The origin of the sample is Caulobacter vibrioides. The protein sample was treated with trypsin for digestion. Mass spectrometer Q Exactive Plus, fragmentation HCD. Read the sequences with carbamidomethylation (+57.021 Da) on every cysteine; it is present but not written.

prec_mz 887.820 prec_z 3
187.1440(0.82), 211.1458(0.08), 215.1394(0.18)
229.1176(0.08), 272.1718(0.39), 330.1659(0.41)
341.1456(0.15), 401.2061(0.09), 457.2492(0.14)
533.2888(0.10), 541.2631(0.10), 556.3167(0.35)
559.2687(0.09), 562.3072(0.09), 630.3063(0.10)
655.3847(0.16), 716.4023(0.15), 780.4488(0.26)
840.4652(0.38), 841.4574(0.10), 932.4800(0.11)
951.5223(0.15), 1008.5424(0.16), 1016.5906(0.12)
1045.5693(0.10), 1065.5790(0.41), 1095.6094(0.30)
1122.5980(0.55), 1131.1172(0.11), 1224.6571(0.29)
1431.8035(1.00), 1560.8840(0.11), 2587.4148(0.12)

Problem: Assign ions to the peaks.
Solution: {"187.1440": "a2", "215.1394": "b2", "229.1176": "internal LD", "272.1718": "y2", "330.1659": "b3", "401.2061": "b4", "457.2492": "y4", "533.2888": "y10²⁺", "541.2631": "b6-H2O", "556.3167": "y5", "559.2687": "b6", "630.3063": "b7", "655.3847": "y6", "716.4023": "y14²⁺", "780.4488": "y15²⁺", "840.4652": "y8", "1065.5790": "y10", "1095.6094": "y21²⁺", "1122.5980": "y11", "1131.1172": "y22²⁺", "1431.8035": "y14"}

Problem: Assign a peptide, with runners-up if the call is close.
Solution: TLDAASAVEMLKPLVGPQGQVVANPR - high, 99%